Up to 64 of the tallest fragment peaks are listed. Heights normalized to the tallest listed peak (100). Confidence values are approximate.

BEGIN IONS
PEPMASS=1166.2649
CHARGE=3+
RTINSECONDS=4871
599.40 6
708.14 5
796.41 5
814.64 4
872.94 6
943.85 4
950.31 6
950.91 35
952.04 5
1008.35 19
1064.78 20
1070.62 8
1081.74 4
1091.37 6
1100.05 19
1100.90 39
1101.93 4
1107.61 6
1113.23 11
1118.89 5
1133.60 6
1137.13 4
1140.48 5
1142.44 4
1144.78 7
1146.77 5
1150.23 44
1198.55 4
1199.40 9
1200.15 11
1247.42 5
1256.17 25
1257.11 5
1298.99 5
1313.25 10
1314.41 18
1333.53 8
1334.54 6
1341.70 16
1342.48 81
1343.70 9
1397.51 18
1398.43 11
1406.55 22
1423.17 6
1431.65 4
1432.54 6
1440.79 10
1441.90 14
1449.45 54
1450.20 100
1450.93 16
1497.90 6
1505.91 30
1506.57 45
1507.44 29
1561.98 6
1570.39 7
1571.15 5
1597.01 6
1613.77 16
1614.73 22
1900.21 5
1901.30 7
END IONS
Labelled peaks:
y_9: 1081.74
y_12^2 +TMT: 708.14
y_15^2 +NTD: 872.94
y_17^2 +GV: 950.91
y_18^2 +D: 1008.35
y_20^2 +AI: 1100.90
y_21^2 +V: 1150.23
y_23^2 +LV: 1256.17
y_25^2 +GD: 1342.48
y_26^2 +Q: 1406.55
y_27^2 +S: 1450.20
y_28^2 +L: 1506.57
y_29^2 +Q: 1570.39
b_6: 599.40
b_12: 1198.55
b_16: 1597.01
y_27-H2O^2: 1440.79
b_8-H2O: 796.41
y_31-H2O^3 or y_31-NH3^3: 1113.23
y_22^2 or b_24-H2O^2: 1199.40
b_26^2 or y_25-H2O^2: 1333.53
y_30^2 or y_14-NH3: 1613.77
Possible identities:
  AAQSQLSQGDLVVAIDGVNTDTMTHLEAQN[Deamidated]KIK [50%]
  AAQSQLSQGDLVVAIDGVNTDTMTHLEAQ[Deamidated]NKIK [20%]
  AAQSQLSQGDLVVAIDGVN[Deamidated]TDTMTHLEAQNKIK [10%]
  something unlisted [20%]

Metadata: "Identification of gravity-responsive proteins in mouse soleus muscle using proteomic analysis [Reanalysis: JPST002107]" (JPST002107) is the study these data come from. The sample was taken from Mus musculus. enzyme=trypsin. Spectra were acquired by CID fragmentation; the instrument was LTQ Orbitrap Elite. The fragment scans are low resolution (about ±0.5 m/z).